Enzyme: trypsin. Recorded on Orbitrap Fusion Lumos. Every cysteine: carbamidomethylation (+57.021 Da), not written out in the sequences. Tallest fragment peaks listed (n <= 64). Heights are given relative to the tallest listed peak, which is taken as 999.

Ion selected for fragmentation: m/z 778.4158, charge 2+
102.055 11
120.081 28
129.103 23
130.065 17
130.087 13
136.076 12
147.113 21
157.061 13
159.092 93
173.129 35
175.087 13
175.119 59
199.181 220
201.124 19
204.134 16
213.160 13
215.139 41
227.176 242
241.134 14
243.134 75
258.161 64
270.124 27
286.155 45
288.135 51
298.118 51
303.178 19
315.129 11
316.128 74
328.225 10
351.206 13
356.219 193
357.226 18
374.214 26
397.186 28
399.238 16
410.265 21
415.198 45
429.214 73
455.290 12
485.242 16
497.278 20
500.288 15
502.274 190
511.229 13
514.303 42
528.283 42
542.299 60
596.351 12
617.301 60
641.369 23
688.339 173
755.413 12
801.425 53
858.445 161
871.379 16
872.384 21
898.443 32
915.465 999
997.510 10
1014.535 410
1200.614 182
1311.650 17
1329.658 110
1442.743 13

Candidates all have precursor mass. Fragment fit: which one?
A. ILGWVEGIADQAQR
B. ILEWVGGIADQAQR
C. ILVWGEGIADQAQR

(B)
Matching b and y ions: 12 for A, 18 for B and 12 for C.

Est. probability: 99%
What each peak is: 102.055 = immonium E, 159.092 = immonium W, 175.119 = y1, 199.181 = a2, 215.139 = internal LE-CO, 227.176 = b2, 243.134 = internal LE, 286.155 = y2-NH3, 288.135 = internal EW-CO, 298.118 = internal EW-H2O, 303.178 = y2, 315.129 = internal ADQ, 316.128 = internal EW, 328.225 = a3, 356.219 = b3, 374.214 = y3, 397.186 = internal EWV-H2O, 415.198 = internal EWV, 429.214 = internal LEW, 485.242 = y4-NH3, 502.274 = y4, 514.303 = a4, 528.283 = internal LEWV, 542.299 = b4, 617.301 = y5, 641.369 = b5, 688.339 = y6, 755.413 = b7, 801.425 = y7, 858.445 = y8, 898.443 = y9-NH3, 915.465 = y9, 997.510 = y10-NH3, 1014.535 = y10, 1200.614 = y11, 1311.650 = y12-H2O, 1329.658 = y12, 1442.743 = y13